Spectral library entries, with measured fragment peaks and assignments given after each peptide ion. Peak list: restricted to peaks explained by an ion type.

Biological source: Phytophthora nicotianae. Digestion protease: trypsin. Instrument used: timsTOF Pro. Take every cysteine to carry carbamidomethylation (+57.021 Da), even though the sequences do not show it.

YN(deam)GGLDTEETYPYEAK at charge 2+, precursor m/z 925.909
478.23	1	a5
506.23	2	b5
607.31	18	y5
621.25	4	b6
704.28	2	b7-18
722.30	2	b7
770.38	2	y6
871.42	5	y7
980.39	2	b9
1000.46	4	y8
1081.43	3	b10
1129.51	2	y9
1230.56	2	y10
1244.50	3	b11
1345.59	4	y11
1497.69	1	y13-18
1554.70	1	y14-18
1687.75	2	y15
1850.80	100	parent
Certainty: 95%

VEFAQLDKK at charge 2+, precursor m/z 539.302
201.12	1	a2
275.21	3	y2
376.19	1	b3
503.33	8	y4
558.26	1	b5-17
575.28	2	b5
613.37	3	y5-18
614.35	5	y5-17
631.38	17	y5
684.41	3	y6-18
688.37	1	b6
702.42	35	y6
803.40	3	b7
832.47	7	y7-17
849.49	100	y7
960.52	14	y8-18
978.53	39	y8
1077.60	70	parent
Certainty: 99%

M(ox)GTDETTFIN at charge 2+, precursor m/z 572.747
393.21	3	y3
421.14	3	b4
550.18	10	b5
633.23	8	b6-18
651.23	13	b6
734.27	65	b7-18
752.28	29	b7
835.35	8	b8-64
881.34	100	b8-18
899.35	56	b8
940.41	2	y8
984.43	3	a9
994.43	17	b9-18
1012.43	24	b9
Certainty: 99%

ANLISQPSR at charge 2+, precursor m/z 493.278
299.17	8	b3
359.20	9	y3
412.25	2	b4
469.25	1	y4-18
482.27	2	b5-17
487.27	11	y4
499.29	1	b5
556.28	2	y5-18
557.27	1	y5-17
574.29	100	y5
670.36	2	y6-17
687.38	77	y6
800.47	38	y7
914.50	1	y8
Certainty: 99%

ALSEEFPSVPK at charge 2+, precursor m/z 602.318
244.17	5	y2
343.23	6	y3
461.20	3	int. EFPS
501.25	4	y9-18(2+)
510.26	3	y9(2+)
527.32	19	y5
530.25	6	b5
566.79	12	y10(2+)
674.39	35	y6
803.43	24	y7
843.40	4	b8-18
932.48	27	y8
1019.51	100	y9
Certainty: 99%